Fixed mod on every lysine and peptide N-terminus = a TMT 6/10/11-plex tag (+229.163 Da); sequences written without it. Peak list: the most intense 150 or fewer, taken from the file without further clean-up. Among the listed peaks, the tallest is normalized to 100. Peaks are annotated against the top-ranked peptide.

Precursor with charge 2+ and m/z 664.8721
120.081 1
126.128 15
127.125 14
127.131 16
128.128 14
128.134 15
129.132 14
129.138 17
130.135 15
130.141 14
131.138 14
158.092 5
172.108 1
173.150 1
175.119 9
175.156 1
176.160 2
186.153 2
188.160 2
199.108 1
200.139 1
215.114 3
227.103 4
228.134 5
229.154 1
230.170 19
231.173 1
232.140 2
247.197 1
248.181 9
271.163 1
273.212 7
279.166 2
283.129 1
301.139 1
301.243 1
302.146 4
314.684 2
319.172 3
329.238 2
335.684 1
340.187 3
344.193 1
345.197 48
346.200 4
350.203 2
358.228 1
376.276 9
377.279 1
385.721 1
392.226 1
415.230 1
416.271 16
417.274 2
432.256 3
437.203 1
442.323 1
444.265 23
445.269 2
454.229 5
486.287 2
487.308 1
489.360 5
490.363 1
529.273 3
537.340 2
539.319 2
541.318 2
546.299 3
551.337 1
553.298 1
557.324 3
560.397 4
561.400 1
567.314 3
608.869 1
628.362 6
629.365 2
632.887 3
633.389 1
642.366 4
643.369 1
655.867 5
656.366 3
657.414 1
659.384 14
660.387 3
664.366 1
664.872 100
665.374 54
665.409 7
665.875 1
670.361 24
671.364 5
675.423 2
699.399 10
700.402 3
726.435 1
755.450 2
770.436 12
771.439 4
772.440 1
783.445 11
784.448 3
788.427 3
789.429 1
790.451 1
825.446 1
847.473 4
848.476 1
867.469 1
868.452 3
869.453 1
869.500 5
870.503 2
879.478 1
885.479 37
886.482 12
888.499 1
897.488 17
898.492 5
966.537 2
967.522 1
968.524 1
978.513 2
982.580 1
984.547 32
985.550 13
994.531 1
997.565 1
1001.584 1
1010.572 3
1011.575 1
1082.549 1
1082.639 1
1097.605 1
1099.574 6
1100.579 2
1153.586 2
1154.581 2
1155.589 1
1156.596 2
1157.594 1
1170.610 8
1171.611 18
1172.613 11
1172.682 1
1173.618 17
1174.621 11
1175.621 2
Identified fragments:
mz,ion
126.128,reporter
127.125,reporter
127.131,reporter
128.128,reporter
128.134,reporter
129.132,reporter
129.138,reporter
130.135,reporter
130.141,reporter
131.138,reporter
158.092,y1-NH3
175.119,y1
199.108,internal PE-CO
200.139,internal LN-CO
215.114,y2-NH3
227.103,internal PE
228.134,internal LN
230.170,whole tag
231.173,whole tag isotope
232.140,y2
302.146,y3-NH3
319.172,y3
340.187,internal PEL
345.197,b1
346.200,b1 isotope
415.230,y4-NH3
416.271,a2
417.274,a2 isotope
432.256,y4
444.265,b2
445.269,b2 isotope
454.229,internal PELN
529.273,y5-NH3
541.318,b3
546.299,y5
567.314,internal PELNL
642.366,a4
643.369,a4 isotope
655.867,prec-H2O++
656.366,prec-H2O++ isotope
659.384,y6
660.387,y6 isotope
664.872,prec++
665.374,prec++ isotope
665.875,prec++ 2nd isotope
670.361,b4
671.364,b4 isotope
755.450,a5
783.445,b5
784.448,b5 isotope
788.427,y7
789.429,y7 isotope
867.469,y8-H2O
868.452,y8-NH3
869.453,y8-NH3 isotope
879.478,b6-H2O
885.479,y8
886.482,y8 isotope
897.488,b6
898.492,b6 isotope
966.537,y9-H2O
967.522,y9-NH3
968.524,y9-NH3 isotope
982.580,a7
984.547,y9
985.550,y9 isotope
1010.572,b7
1011.575,b7 isotope
1097.605,b8
Likeliest peptide: DVPELNLSGR (prob. 0.99)
PTMs: only the fixed ones; Formula: C54[13C]4H98N15[15N]O19; Theoretical neutral mass: 1327.7299 Da; Mass error: -0.2 ppm; Share of listed intensity explained: 74%; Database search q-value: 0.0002; From protein: Intermembrane lipid transfer protein Vps13 (Vps13, A1Z713); Species: Drosophila melanogaster; Residues the ladder does not order: none

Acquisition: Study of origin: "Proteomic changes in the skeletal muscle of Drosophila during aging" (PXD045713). Sample origin: Drosophila melanogaster. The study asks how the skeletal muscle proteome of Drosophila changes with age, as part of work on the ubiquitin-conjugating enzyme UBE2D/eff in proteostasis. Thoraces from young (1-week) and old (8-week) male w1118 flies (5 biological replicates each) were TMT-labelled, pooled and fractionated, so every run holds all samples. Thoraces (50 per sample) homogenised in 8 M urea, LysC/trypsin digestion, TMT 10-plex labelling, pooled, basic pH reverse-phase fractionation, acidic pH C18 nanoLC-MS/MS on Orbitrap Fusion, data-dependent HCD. Recorded for this sample: run type: fraction series; strain: w1118; material: thorax (skeletal muscle), male; mixed conditions: age 1 week and 8 weeks; fraction: 11. The protein sample was treated with trypsin for digestion. Instrument and fragmentation method: Orbitrap Fusion, HCD.